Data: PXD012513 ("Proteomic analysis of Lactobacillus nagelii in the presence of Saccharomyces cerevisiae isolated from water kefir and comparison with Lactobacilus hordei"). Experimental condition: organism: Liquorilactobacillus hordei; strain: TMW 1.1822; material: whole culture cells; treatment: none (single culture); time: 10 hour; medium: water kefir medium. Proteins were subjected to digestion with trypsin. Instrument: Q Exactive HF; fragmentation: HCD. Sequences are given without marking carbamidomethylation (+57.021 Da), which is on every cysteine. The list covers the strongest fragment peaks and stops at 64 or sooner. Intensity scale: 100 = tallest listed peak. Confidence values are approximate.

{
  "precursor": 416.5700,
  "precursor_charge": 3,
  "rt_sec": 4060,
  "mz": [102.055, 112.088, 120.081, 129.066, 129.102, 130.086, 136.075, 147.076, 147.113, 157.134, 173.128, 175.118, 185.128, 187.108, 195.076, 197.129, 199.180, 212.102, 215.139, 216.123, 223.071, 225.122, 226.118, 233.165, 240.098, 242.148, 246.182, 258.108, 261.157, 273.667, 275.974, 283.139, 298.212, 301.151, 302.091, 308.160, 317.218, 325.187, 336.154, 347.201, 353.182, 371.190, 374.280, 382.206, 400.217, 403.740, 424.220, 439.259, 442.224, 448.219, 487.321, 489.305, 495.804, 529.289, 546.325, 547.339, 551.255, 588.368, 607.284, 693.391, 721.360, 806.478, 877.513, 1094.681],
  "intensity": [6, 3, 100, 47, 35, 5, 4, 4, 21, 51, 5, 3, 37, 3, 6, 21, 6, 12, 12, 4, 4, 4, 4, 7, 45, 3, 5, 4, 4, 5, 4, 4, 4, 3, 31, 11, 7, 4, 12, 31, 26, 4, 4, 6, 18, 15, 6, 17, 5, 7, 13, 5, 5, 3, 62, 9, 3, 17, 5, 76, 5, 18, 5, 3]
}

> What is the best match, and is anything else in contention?
EQLAIFGDKVK
Confidence: high, 99%
Not ruled out: none close

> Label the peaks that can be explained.
102.055 is a(1) | 120.081 is Imm-F | 129.102 is y(1)-H2O | 130.086 is y(1)-NH3 | 147.113 is y(1) | 157.134 is LA-CO internal | 185.128 is LA internal | 240.098 is b(2)-H2O | 242.148 is QL internal | 246.182 is y(2) | 258.108 is b(2) | 273.667 is y(5)²⁺ | 298.212 is LAI internal | 301.151 is GDK internal | 347.201 is y(6)²⁺ | 353.182 is b(3)-H2O | 371.190 is b(3) | 374.280 is y(3) | 400.217 is GDKV internal | 403.740 is y(7)²⁺ | 424.220 is b(4)-H2O | 439.259 is y(8)²⁺ | 442.224 is b(4) | 448.219 is FGDK internal | 489.305 is y(4) | 495.804 is y(9)²⁺ | 529.289 is y(5)-NH3 | 546.325 is y(5) | 693.391 is y(6) | 806.478 is y(7) | 877.513 is y(8)

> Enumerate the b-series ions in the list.
b2, b3 and b4.

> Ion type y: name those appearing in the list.
y1, y2, y3, y4, y5, y6, y7, y8 and y9.

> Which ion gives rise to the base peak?
m/z 120.081, ion Imm-F, the immonium ion of phenylalanine.

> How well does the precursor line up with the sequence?
Using the theoretical m/z of 416.5713, one obtains an error of -3.2 ppm.